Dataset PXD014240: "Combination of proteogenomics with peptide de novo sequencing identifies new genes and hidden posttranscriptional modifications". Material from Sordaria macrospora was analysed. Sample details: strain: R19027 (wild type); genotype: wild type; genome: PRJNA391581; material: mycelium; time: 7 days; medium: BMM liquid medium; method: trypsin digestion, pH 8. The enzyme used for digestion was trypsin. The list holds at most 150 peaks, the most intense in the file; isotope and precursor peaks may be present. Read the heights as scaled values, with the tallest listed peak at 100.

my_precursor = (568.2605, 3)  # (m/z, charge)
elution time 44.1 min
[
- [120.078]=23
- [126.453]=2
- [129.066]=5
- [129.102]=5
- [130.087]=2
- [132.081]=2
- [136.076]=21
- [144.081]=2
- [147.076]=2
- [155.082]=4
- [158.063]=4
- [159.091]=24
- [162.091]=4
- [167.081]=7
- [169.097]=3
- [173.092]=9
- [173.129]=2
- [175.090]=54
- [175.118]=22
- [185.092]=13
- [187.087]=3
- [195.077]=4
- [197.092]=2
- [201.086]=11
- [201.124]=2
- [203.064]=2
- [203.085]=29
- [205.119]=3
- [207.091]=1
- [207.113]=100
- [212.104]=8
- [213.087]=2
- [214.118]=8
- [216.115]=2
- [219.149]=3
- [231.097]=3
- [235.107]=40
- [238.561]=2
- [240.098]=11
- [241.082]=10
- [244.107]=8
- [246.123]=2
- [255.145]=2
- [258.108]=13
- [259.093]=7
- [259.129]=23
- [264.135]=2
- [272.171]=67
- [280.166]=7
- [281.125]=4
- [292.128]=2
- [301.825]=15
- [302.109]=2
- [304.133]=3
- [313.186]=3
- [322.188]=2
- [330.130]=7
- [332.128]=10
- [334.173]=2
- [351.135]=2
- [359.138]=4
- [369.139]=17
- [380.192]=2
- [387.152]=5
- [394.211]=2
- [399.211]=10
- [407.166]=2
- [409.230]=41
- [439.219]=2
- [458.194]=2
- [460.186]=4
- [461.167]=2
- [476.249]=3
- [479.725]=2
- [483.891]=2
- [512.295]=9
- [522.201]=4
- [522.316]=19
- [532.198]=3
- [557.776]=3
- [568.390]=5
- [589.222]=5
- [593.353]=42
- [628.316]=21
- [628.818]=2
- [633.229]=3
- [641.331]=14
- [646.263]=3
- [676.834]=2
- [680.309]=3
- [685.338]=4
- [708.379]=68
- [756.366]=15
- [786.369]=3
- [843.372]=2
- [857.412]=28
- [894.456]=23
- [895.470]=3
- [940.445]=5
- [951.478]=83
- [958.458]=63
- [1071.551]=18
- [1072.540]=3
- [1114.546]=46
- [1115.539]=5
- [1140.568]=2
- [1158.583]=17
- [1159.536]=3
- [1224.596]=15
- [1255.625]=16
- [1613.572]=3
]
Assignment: MAEEQYGWDALHPR
Posterior probability: 99%
Not ruled out: nothing close
Chemical formula: C75H107N21O23S; Precursor mass error: +1.6 ppm; Explained intensity: 54%; Order not shown by the fragments: none
Labelled peaks: 175.12 y1 +R | 272.17 y2 +P | 409.23 y3 +H | 205.12 y3^2 | 522.32 y4 +L | 593.35 y5 +A | 708.38 y6 +D | 894.46 y7 +W | 951.48 y8 +G | 476.25 y8^2 | 1114.55 y9 +Y | 557.78 y9^2 | 786.37 y13^2 | 203.09 b2 +MA | 332.13 b3 +E | 461.17 b4 +E | 589.22 b5 +Q | 255.15 y2-NH3 | 439.22 y7-NH3^2 | 1224.60 y10-H2O | 175.09 a2 | 304.13 a3 | 173.09 internal-AE-CO | 201.09 internal-AE | 216.12 internal-GW-CO | 231.10 internal-EE-CO | 240.10 internal-EQ-H2O | 241.08 internal-EE-H2O | 244.11 internal-GW | 258.11 internal-EQ | 259.09 internal-EE | 264.14 internal-QY-CO | 292.13 internal-QY | 322.19 internal-ALH | 330.13 internal-AEE | 359.14 internal-GWD | 369.14 internal-EEQ-H2O | 387.15 internal-EEQ | 522.20 internal-YGWD | 136.08 immonium Y | 159.09 immonium W